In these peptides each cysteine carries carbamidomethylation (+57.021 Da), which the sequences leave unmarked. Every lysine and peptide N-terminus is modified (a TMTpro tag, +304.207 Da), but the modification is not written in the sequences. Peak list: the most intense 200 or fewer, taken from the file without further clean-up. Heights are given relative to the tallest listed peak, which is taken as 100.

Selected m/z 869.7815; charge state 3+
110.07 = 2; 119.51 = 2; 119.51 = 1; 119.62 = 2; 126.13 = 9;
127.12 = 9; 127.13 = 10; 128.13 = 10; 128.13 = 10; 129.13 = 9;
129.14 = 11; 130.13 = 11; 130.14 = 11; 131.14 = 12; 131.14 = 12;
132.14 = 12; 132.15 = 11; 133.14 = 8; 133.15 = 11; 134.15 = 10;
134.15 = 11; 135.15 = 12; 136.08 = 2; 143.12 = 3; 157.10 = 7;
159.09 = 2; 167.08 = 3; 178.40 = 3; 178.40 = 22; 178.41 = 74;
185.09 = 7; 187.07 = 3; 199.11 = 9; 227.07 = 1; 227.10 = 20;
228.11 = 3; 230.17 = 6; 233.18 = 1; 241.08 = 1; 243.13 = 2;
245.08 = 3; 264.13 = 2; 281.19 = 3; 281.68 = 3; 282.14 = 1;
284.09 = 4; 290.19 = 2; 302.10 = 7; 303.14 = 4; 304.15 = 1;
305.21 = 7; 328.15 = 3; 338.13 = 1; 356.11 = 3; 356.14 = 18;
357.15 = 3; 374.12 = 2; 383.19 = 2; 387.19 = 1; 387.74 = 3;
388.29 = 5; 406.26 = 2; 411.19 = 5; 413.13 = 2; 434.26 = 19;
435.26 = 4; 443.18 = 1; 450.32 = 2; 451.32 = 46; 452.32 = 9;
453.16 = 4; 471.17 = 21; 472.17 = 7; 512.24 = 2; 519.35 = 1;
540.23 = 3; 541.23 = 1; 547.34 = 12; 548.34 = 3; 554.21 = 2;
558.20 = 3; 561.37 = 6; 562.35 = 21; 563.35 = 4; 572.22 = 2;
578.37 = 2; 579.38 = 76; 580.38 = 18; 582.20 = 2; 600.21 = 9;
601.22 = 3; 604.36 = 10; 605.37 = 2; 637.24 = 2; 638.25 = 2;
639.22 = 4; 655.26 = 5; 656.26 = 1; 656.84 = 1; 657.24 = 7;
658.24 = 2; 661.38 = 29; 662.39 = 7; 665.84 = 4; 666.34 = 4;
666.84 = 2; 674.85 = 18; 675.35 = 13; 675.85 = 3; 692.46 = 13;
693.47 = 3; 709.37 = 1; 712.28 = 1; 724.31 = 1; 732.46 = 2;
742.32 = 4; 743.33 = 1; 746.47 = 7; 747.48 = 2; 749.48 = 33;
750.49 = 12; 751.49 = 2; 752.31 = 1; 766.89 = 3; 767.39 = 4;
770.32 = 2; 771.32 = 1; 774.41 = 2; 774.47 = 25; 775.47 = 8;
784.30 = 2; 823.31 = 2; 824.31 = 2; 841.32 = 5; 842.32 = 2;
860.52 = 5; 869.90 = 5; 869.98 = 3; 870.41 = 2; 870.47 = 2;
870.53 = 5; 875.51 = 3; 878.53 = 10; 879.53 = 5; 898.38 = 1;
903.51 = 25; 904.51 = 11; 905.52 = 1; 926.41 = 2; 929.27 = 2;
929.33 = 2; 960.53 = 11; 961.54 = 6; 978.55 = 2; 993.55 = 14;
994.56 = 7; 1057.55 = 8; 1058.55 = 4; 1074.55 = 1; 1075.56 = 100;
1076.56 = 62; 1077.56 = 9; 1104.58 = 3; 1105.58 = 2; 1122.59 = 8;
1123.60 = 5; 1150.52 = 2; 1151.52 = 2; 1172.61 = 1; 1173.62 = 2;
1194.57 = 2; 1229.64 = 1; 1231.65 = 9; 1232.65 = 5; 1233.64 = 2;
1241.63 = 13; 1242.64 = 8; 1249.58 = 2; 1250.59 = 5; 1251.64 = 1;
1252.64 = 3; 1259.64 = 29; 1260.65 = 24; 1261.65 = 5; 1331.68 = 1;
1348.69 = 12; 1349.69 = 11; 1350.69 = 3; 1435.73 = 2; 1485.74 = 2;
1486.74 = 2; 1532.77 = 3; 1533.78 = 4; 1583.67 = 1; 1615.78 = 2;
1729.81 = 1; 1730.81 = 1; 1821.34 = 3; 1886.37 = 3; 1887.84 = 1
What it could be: {"ELGGLEGDPSPEEDEGIQK": "confident"}
Modified residues: only the fixed ones | Formula: C99[13C]14H181N23[15N]4O42 | Intensity explained: 82% | Cleavages seen: 18 of 18 | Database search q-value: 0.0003 | Protein match: Protein canopy homolog 3 (CNPY3, Q9BT09) | Position in protein: 248-266 | Species: Homo sapiens | Neutral mass: 2606.323 Da | Order not fixed by the main ion series: none
Assigned peaks: 1075.56 b8; 579.38 y2; 1076.56 b8 M+1; 451.32 y1; 749.48 y4; 661.38 b4; 1259.64 b10; 774.47 b5; 903.51 b6; 1260.65 b10 M+1; 471.17 int. PEED; 562.35 y2-17; 227.10 int. PE; 434.26 b1; 580.38 y2 M+1; 356.14 int. PEE; 674.85 y9^2; 993.55 y6; 1241.63 b10-18; 675.35 y9^2 M+1; 692.46 y3; 547.34 b2; 1348.69 y9; 132.14 reporter; 135.15 reporter; 131.14 reporter; 750.49 y4 M+1; 131.14 reporter; 960.53 b7; 133.15 reporter; 1349.69 y9 M+1; 129.14 reporter; 130.13 reporter; 132.15 reporter; 130.14 reporter; 904.51 b6 M+1; 134.15 reporter; 128.13 reporter; 134.15 reporter; 128.13 reporter; 604.36 b3; 127.13 reporter; 878.53 y5; 600.21 int. PEEDE; 199.11 int. PE-28; 129.13 reporter; 126.13 reporter; 452.32 y1 M+1; 1077.56 b8 M+2; 1231.65 a10; 127.12 reporter; 775.47 b5 M+1; 133.14 reporter; 1242.64 b10-18 M+1; 1122.59 y7; 1057.55 b8-18; 662.39 b4 M+1; 657.24 int. PEEDEG; 746.47 a5; 302.10 int. EGD; 305.21 cleaved tag; 157.10 int. PS-28; 994.56 y6 M+1; 185.09 int. PS; 472.17 int. PEED M+1; 561.37 y2-18; 961.54 b7 M+1; 1261.65 b10 M+2; 879.53 y5 M+1; 1232.65 a10 M+1; 655.26 int. PSPEED; 860.52 y5-18; 411.19 int. PSPE; 1123.60 y7 M+1; 665.84 y9-18^2; 1058.55 b8-18 M+1; 563.35 y2-17 M+1; 767.39 y11^2 M+1; 666.34 y9-18^2 M+1; 1533.78 y11 M+1; 284.09 int. EGD-18; 435.26 b1 M+1; 675.85 y9^2 M+2; 766.89 y11^2; 187.07 int. EG; 693.47 y3 M+1; 356.11 int. EED-18; 167.08 int. PS-18; 540.23 int. PSPEE; 601.22 int. PEEDE M+1; 1532.77 y11; 875.51 a6; 1350.69 y9 M+2; 281.68 y2-17^2; 548.34 b2 M+1; 1104.58 y7-18; 245.08 int. ED; 228.11 int. PE M+1; 357.15 int. PEE M+1; 747.48 a5 M+1; 290.19 y2^2; 1486.74 b12 M+1; 666.84 y9-18^2 M+2; 406.26 a1; 374.12 int. EED; 605.37 b3 M+1; 264.13 int. PSP-18; 732.46 y4-17; 1485.74 b12; 751.49 y4 M+2; 243.13 int. LE; 1435.73 y10; 658.24 int. PEEDEG M+1; 1729.81 b14; 282.14 int. PSP; 519.35 a2; 656.26 int. PSPEED M+1; 1172.61 b9; 541.23 int. PSPEE M+1; 1730.81 b14 M+1; 227.07 int. ED-18; 338.13 int. PEE-18; 443.18 int. SPEE; 1251.64 y8; 905.52 b6 M+2

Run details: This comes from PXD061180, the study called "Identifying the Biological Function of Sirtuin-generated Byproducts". Origin (species): Homo sapiens. Protein cleavage by trypsin. The peptide ions were fragmented by HCD; the mass spectrometer was Orbitrap Fusion Lumos.